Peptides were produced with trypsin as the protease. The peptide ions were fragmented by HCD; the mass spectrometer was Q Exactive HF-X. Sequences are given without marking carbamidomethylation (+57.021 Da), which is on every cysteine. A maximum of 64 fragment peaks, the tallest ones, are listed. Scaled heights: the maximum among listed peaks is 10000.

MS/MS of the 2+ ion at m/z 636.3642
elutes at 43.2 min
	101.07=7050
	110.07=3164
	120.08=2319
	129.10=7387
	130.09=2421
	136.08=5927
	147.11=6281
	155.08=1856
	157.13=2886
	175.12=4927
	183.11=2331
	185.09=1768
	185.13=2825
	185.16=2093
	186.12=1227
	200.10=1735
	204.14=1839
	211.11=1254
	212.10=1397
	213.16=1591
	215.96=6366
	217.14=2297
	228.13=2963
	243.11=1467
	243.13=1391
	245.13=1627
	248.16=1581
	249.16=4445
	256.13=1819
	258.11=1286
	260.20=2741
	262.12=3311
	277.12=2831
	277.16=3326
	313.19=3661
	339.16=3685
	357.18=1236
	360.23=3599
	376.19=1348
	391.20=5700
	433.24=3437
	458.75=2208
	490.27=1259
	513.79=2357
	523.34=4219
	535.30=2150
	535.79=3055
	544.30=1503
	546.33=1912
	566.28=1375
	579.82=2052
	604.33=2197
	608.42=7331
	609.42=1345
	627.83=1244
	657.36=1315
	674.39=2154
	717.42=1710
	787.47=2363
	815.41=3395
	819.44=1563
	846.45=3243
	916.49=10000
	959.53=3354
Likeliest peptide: IAQLELAEKEK [99%]
PTMs: none
Calculated mass: 1270.7133 Da
Precursor mass error: +0.5 ppm
Intensity explained: 28%
Bond coverage: 7 of 10
Order taken from the database: A7-E10
Annotated peaks:
	101.07=7050 = Q immonium
	110.07=3164 = unknown
	120.08=2319 = unknown
	129.10=7387 = y1-H2O
	130.09=2421 = y1-NH3
	136.08=5927 = unknown
	147.11=6281 = y1
	155.08=1856 = unknown
	157.13=2886 = a2
	175.12=4927 = unknown
	183.11=2331 = unknown
	185.09=1768 = unknown
	185.13=2825 = b2
	185.16=2093 = unknown
	186.12=1227 = unknown
	200.10=1735 = unknown
	204.14=1839 = unknown
	211.11=1254 = unknown
	212.10=1397 = unknown
	213.16=1591 = unknown
	215.96=6366 = unknown
	217.14=2297 = unknown
	228.13=2963 = unknown
	243.11=1467 = unknown
	243.13=1391 = unknown
	245.13=1627 = unknown
	248.16=1581 = unknown
	249.16=4445 = unknown
	256.13=1819 = unknown
	258.11=1286 = unknown
	260.20=2741 = unknown
	262.12=3311 = unknown
	277.12=2831 = unknown
	277.16=3326 = unknown
	313.19=3661 = b3
	339.16=3685 = unknown
	357.18=1236 = unknown
	360.23=3599 = unknown
	376.19=1348 = unknown
	391.20=5700 = unknown
	433.24=3437 = unknown
	458.75=2208 = unknown
	490.27=1259 = unknown
	513.79=2357 = unknown
	523.34=4219 = unknown
	535.30=2150 = y9-H2O²⁺
	535.79=3055 = y9-NH3²⁺
	544.30=1503 = y9²⁺
	546.33=1912 = unknown
	566.28=1375 = unknown
	579.82=2052 = y10²⁺
	604.33=2197 = y5
	608.42=7331 = unknown
	609.42=1345 = unknown
	627.83=1244 = unknown
	657.36=1315 = unknown
	674.39=2154 = unknown
	717.42=1710 = y6
	787.47=2363 = unknown
	815.41=3395 = unknown
	819.44=1563 = unknown
	846.45=3243 = y7
	916.49=10000 = unknown
	959.53=3354 = y8
Likely also present: LNQEIQIGQTK, 2+, precursor 636.35. Ions: 228.13 (b2); 248.16 (y2); 433.24 (y4); 546.33 (y5); 674.39 (y6); 787.47 (y7)